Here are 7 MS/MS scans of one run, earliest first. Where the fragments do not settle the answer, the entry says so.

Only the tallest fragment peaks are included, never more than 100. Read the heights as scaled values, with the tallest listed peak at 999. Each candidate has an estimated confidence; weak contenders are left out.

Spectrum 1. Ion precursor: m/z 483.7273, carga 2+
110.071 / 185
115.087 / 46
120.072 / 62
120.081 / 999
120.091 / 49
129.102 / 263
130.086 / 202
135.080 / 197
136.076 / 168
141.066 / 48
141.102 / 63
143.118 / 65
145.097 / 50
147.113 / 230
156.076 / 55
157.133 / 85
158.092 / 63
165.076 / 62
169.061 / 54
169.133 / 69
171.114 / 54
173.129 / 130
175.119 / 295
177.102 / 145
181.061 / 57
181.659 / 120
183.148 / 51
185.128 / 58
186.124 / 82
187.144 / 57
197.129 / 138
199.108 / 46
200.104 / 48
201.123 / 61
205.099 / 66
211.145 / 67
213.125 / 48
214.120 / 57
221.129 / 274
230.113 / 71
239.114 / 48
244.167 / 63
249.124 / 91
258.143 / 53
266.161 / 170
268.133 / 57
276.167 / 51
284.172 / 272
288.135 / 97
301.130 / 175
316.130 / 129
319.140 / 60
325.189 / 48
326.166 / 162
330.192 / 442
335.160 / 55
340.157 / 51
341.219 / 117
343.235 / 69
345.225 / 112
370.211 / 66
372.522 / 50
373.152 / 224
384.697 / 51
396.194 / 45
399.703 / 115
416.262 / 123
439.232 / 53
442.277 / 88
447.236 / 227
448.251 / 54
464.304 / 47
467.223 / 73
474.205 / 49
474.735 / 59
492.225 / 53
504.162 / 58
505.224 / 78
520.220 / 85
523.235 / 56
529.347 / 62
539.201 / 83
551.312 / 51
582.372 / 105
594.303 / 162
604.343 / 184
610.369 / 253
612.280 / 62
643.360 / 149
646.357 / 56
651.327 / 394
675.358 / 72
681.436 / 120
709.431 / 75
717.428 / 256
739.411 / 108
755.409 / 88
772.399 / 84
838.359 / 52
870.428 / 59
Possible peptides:
#1 (-17.03)-QGFGFYHK: 0.99
PTMs: cyclisation to pyroglutamate on the N-terminus
Species: Mycobacterium tuberculosis
Order taken from the database: Q1-G2
Fragment annotation: 120.081: immonium F | 651.327: y5 | 284.172: y2 | 129.102: y1-H2O | 147.113: y1 | 447.236: y3 | 373.152: b4 | 130.086: y1-NH3 | 110.071: immonium H | 266.161: y2-H2O | 136.076: immonium Y | 326.166: y5++ | 594.303: y4 | 316.130: b3 | 399.703: y6++ | 288.135: a3 | 520.220: b5 | 505.224: internal GFYH | 169.061: b2 | 492.225: a5 | 141.066: a2

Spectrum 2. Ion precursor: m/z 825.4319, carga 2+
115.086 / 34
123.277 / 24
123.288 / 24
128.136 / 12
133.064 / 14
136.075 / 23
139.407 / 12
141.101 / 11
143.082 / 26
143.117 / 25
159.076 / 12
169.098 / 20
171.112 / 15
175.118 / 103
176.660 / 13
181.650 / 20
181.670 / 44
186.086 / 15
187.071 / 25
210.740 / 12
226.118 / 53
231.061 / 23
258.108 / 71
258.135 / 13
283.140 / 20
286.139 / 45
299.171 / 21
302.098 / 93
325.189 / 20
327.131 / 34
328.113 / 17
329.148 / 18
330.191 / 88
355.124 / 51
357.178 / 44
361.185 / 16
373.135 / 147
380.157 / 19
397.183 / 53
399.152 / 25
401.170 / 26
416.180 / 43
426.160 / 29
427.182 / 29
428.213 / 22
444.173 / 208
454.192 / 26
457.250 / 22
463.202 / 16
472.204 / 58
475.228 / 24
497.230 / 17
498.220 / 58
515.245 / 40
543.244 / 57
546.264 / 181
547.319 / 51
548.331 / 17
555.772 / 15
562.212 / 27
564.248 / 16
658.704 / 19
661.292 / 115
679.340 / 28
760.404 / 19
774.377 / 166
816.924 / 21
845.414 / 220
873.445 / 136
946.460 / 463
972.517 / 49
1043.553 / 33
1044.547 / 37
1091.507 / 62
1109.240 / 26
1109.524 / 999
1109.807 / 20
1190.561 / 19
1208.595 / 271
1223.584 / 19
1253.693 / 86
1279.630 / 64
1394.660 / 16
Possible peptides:
#1 PQGNPLAVPNDGLTTR: 0.90
PTMs: none
Species: Mycobacterium tuberculosis
Order taken from the database: P1-Q2, P5-L6, P9-D11, G12-T15
Fragment annotation: 873.445: y8 | 175.118: y1 | 1253.693: y12 | 226.118: b2 | 397.183: b4 | 547.319: y5 | 972.517: y9 | 1044.547: y10 isotope | 1043.553: y10 | 428.213: y8-H2O++ | 816.924: precursor-NH3++ | 283.140: b3 | 380.157: b4-NH3 | 760.404: b8-NH3
Apparently also in the isolation window: AADDAVYTALDANADR, charge 2, m/z 826.38; its peaks: 143.082: b2 | 258.108: b3 | 361.185: y3 | 373.135: b4 | 444.173: b5 | 475.228: y4 | 543.244: b6 | 546.264: y5 | 661.292: y6 | 774.377: y7 | 845.414: y8 | 946.460: y9 | 1109.524: y10 | 1208.595: y11 | 1279.630: y12 | 1394.660: y13

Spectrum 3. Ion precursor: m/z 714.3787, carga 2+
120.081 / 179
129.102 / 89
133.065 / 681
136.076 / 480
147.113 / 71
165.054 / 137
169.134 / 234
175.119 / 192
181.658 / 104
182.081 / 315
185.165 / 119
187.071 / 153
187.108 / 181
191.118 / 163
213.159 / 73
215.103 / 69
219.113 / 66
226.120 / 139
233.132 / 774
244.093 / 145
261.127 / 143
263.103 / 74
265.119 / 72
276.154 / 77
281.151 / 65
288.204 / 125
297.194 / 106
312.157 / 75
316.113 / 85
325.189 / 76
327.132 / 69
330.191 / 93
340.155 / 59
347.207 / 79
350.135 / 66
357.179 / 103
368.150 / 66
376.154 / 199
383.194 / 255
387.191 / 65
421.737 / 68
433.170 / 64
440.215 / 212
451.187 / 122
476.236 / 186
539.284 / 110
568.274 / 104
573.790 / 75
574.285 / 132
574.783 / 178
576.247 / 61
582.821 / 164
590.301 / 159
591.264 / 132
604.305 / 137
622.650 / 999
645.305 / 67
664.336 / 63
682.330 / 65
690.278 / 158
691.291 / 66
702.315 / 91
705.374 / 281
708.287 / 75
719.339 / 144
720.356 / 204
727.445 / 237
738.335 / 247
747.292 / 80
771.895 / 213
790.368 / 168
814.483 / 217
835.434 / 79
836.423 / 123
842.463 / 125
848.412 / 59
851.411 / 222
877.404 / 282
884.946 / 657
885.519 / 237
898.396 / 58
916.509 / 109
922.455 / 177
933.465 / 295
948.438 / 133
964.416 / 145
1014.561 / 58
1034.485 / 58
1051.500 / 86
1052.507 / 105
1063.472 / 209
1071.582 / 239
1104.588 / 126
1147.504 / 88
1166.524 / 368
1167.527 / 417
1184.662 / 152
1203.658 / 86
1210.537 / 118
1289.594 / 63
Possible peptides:
#1 QDLGEASPLGIATR: 0.90
PTMs: none
Species: Mycobacterium tuberculosis
Order taken from the database: Q1-D2, P8-I11, A12-T13
Fragment annotation: 705.374: precursor-H2O++ | 1071.582: y11 | 885.519: y9 | 727.445: y7 | 814.483: y8 | 175.119: y1 | 1184.662: y12 | 244.093: b2 | 357.179: b3 | 347.207: y3 | 340.155: b3-NH3 | 1014.561: y10
Apparently also in the isolation window: M(+15.99)IDEALFDAEEK, charge 2, m/z 713.83; its peaks: 147.113: y1 | 261.127: b2 | 276.154: y2 | 376.154: b3 | 476.236: y4 | 591.264: y5 | 738.335: y6 | 922.455: y8 | 1051.500: y9 | 1166.524: y10

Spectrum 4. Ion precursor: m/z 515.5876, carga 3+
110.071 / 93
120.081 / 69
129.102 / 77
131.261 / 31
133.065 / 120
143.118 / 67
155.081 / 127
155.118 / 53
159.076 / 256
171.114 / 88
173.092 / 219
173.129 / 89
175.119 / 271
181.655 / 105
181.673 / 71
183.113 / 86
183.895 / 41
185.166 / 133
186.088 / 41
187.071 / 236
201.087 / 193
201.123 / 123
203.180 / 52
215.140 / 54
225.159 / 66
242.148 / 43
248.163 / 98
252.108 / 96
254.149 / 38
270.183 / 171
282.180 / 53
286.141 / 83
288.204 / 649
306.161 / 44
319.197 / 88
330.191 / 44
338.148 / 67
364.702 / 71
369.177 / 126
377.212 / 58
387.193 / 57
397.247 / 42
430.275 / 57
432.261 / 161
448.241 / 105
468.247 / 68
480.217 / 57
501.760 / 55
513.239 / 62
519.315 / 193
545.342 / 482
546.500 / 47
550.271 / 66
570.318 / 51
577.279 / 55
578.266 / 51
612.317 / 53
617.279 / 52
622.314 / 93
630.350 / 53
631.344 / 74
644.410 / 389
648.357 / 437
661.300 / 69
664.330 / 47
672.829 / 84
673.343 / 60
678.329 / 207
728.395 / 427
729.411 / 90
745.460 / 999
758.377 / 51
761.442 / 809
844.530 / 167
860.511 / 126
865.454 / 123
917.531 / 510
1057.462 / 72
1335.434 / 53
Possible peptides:
#1 AEEVNHHPDIDIR: 0.99
PTMs: none
Species: Mycobacterium tuberculosis
Order taken from the database: A1-E2, E3-N5, D9-D11
Fragment annotation: 288.204: y2 | 728.395: y6 | 175.119: y1 | 173.092: a2 | 201.087: b2 | 865.454: y7 | 110.071: immonium H | 631.344: y5 | 364.702: y6++ | 550.271: y9-NH3++ | 480.217: internal EVNH | 501.760: y8++ | 664.330: y11-NH3++
Apparently also in the isolation window: LGVIESLATK, charge 2, m/z 515.81; its peaks: 171.114: b2 | 270.183: b3 | 319.197: y3 | 519.315: y5 | 648.357: y6 | 761.442: y7 | 860.511: y8 | 917.531: y9

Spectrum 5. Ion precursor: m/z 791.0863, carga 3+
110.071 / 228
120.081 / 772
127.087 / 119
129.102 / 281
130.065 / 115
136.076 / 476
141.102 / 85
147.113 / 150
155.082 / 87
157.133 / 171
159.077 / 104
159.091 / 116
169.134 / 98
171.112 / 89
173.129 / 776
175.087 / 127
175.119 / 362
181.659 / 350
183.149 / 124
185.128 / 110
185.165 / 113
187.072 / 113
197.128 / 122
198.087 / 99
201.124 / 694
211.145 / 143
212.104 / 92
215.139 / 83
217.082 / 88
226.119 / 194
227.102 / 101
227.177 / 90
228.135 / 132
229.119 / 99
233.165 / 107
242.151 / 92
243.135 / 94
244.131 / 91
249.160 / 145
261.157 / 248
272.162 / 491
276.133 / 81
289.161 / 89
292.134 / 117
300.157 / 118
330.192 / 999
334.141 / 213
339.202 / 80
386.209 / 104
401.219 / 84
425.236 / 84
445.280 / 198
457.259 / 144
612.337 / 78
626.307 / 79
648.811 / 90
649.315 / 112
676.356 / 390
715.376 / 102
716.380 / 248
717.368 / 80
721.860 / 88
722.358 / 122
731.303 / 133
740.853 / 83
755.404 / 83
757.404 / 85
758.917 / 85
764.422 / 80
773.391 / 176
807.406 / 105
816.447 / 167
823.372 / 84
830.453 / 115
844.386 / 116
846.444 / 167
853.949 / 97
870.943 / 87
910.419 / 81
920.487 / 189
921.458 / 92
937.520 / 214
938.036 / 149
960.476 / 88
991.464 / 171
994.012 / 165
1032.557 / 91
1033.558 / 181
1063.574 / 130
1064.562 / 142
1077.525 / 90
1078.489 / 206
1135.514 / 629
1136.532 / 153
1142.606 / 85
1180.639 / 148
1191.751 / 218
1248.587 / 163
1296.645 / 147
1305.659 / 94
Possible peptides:
#1 SLALFVNALHQDDQQFVALNK: 0.99
PTMs: none
Species: Mycobacterium tuberculosis
Order taken from the database: N7-L9, Q11-V17, A18-L19
Fragment annotation: 173.129: a2 | 120.081: immonium F | 201.124: b2 | 272.162: b3 | 129.102: y1-H2O | 261.157: y2 | 110.071: immonium H | 445.280: y4 | 920.487: y16++ | 994.012: y17++ | 147.113: y1 | 722.358: y12++ isotope | 1305.659: y11 | 244.131: y2-NH3 | 721.860: y12++ | 870.943: y15++ | 1142.606: y20++

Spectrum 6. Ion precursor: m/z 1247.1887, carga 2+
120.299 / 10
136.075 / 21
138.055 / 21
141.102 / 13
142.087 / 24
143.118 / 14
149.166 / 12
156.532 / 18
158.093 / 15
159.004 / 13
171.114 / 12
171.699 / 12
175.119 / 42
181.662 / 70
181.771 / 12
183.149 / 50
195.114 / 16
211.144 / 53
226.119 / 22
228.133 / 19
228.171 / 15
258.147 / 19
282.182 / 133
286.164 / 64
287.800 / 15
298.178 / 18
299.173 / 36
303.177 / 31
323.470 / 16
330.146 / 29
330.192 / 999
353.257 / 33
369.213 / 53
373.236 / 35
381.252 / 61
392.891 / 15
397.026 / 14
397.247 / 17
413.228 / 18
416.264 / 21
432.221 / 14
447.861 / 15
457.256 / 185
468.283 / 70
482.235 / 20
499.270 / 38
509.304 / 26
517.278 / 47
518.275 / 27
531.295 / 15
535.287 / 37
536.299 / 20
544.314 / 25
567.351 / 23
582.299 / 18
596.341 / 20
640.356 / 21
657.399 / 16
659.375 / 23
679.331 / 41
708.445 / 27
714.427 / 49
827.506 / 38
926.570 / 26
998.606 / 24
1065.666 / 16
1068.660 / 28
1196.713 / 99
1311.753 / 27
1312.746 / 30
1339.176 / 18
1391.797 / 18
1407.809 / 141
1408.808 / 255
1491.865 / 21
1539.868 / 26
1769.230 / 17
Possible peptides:
#1 VSPLAVQM(+15.99)IMPNGAAAVIGLQLGAR: 0.55
#2 VSPLAVQMIM(+15.99)PNGAAAVIGLQLGAR: 0.40
Species: Mycobacterium tuberculosis
Fragment annotation for the first candidate: 1407.809: y15 | 1196.713: y13 | 468.283: b5 | 714.427: y7 | 175.119: y1 | 827.506: y8 | 303.177: y3 | 1068.660: y11 | 926.570: y9 | 544.314: y5 | 567.351: b6 | 416.264: y4 | 397.247: b4 | 657.399: y6 | 158.093: y1-NH3

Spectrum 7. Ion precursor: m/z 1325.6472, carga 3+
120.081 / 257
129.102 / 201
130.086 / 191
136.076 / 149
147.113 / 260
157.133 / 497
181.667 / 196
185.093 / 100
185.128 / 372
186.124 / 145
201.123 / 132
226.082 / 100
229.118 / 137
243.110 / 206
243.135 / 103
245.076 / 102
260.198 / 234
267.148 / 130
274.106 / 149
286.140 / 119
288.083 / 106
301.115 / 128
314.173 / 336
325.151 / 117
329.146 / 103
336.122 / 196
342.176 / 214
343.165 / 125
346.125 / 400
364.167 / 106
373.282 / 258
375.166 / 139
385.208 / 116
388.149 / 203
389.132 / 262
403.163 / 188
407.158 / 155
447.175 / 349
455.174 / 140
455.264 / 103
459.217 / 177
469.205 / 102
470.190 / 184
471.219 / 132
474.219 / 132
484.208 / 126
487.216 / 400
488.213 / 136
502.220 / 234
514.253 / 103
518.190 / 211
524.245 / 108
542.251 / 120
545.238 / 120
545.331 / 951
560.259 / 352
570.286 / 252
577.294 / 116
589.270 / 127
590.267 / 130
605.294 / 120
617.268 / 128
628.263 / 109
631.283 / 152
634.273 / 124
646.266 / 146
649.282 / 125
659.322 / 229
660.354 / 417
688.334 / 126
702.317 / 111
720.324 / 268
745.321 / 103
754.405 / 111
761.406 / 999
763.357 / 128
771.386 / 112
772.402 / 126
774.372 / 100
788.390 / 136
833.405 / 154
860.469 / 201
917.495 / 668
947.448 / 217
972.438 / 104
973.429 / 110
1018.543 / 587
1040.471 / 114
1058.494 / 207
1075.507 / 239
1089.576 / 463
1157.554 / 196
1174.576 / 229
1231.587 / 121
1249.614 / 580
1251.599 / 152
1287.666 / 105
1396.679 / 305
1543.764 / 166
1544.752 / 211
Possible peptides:
#1 ALEAGYDLNQVLTTEDLVSGENVFFC(+57.02)ATGVTDGDLLK: 0.99
PTMs: carbamidomethylation on C26
Species: Mycobacterium tuberculosis
Order taken from the database: A1-L2, G5-Y6, T13-F24, G33-D34
Fragment annotation: 761.406: y7 | 545.331: y5 | 917.495: y9 | 1018.543: y10 | 1249.614: y12 | 157.133: a2 | 1089.576: y11 | 660.354: y6 | 346.125: internal TED | 185.128: b2 | 447.175: internal TTED | 314.173: b3 | 1396.679: y13 | 720.324: b7 | 389.132: internal TDGD | 147.113: y1 | 373.282: y3 | 120.081: immonium F | 1075.507: b10 | 260.198: y2 | 1174.576: b11 | 947.448: b9 | 342.176: internal NQV | 243.110: internal NQ | 388.149: internal SGEN | 860.469: y8 | 129.102: y1-H2O | 1157.554: b11-NH3 | 336.122: internal GYD | 130.086: y1-NH3 | 407.158: internal AGYD | 833.405: b8 | 136.076: immonium Y | 274.106: internal SGE | 455.174: internal FFC(+57.02) | 229.118: internal DL | 471.219: internal DLNQ | 201.123: internal VT | 301.115: internal GEN | 605.294: b6 | 286.140: internal GDL | 385.208: b4 | 702.317: b7-H2O | 288.083: internal DGD | 1287.666: b12 | 243.135: internal LE | 455.264: internal LNQV | 245.076: internal ED

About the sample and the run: organism=Mycobacterium tuberculosis H37Rv. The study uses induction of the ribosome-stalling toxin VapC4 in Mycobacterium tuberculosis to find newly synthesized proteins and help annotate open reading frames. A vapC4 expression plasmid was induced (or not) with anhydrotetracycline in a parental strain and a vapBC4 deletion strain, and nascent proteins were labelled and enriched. Digest: trypsin. The data come from Orbitrap Eclipse.